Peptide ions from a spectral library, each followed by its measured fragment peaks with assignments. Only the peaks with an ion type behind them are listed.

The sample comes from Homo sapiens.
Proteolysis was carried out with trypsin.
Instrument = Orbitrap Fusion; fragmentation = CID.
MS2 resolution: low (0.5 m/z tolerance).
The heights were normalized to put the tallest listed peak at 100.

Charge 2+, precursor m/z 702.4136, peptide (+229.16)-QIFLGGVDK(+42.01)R
328.20	8	y2-NH3 or y6-H2O++
330.28	6	a1
345.26	81	y2
358.27	20	b1
471.25	14	b2
616.29	6	y5
618.42	19	b3
673.37	18	y6
693.57	31	precursor-H2O++
731.45	17	b4
786.36	9	y7
788.48	7	b5
845.41	7	b6
933.62	19	y8
944.51	9	b7
1046.56	18	y9
1059.64	100	b8
1229.67	9	b9
Conf.: 99%

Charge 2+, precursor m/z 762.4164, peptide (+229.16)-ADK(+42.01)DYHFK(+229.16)
376.29	27	y1
416.31	32	b2
523.39	34	y2
569.35	7	b3-NH3
586.30	9	b3
642.46	20	y3-H2O
660.37	20	y3
684.46	10	b4-NH3
701.35	100	b4
753.35	51	precursor-H2O++
823.48	64	y4
938.50	8	y5
1001.54	24	b6
1108.55	32	y6
1148.64	11	b7
Conf.: 99%

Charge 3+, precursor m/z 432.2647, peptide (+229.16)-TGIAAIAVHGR
270.27	18	y5++
326.80	15	y6++
362.34	12	y7++
369.21	36	y3
378.89	27	b6++
388.27	45	b2
414.14	100	b7++
468.46	46	y4
501.21	15	b3
532.29	10	b9++
539.23	42	y5
572.31	15	b4
643.30	44	b5
644.40	12	b5 isotope
756.56	10	b6
Conf.: 99%

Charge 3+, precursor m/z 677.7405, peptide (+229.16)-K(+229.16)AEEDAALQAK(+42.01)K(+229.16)
359.26	13	y1-NH3
376.26	47	y1
516.38	82	b5++
528.40	17	y2-H2O
546.39	50	y2
587.48	100	b1 or b7++
617.38	66	y3
618.44	18	y3 isotope
644.04	85	b8++
708.38	46	b9++
722.98	15	y11++
743.47	36	b10++
745.35	36	y4
746.54	20	y4 isotope
828.85	46	b11++
Conf.: 99%